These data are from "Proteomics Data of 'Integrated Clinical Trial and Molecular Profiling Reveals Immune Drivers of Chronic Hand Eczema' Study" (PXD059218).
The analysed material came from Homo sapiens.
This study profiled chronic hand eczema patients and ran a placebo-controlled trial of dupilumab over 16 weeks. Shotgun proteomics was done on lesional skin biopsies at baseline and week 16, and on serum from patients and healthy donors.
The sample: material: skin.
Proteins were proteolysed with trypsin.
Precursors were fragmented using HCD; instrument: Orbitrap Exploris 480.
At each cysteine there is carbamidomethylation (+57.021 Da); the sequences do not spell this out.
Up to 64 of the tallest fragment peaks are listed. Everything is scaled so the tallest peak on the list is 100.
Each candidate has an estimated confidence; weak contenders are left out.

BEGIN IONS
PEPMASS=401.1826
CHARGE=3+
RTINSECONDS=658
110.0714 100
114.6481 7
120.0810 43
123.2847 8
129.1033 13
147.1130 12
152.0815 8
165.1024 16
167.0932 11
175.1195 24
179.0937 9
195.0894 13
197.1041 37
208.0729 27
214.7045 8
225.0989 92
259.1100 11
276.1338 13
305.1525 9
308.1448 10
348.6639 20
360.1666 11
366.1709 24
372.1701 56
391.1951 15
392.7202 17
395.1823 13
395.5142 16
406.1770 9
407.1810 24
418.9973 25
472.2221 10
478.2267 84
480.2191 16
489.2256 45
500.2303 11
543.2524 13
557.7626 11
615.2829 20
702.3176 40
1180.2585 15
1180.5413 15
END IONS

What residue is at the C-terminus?
That is arginine (R).

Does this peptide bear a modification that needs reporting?
No, there is none to report.

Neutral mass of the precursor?
In daltons, 1200.526, from (m/z − 1.00728) × 3.

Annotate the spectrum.
175.1195 = y_1 +R | 391.1951 = y_3 +SE | 478.2267 = y_4 +S | 615.2829 = y_5 +H | 308.1448 = y_5²⁺ | 702.3176 = y_6 +S | 489.2256 = y_8²⁺ +FQ | 557.7626 = y_9²⁺ +H | 225.0989 = b_2 +SH | 372.1701 = b_3 +F | 500.2303 = b_4 +Q | 406.1770 = b_7²⁺ +SHS | 407.1810 = y_7-NH3²⁺ | 480.2191 = y_8-H2O²⁺ | 197.1041 = a_2 | 395.1823 = precursor-H2O³⁺ | 395.5142 = precursor-NH3³⁺ | 276.1338 = internal-FQ | 110.0714 = H immonium | 120.0810 = F immonium

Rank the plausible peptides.
SHFQSHSSER (confidence 0.99)

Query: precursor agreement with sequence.
The theoretical value, m/z 401.1830, yields a relative error of -1.0 ppm.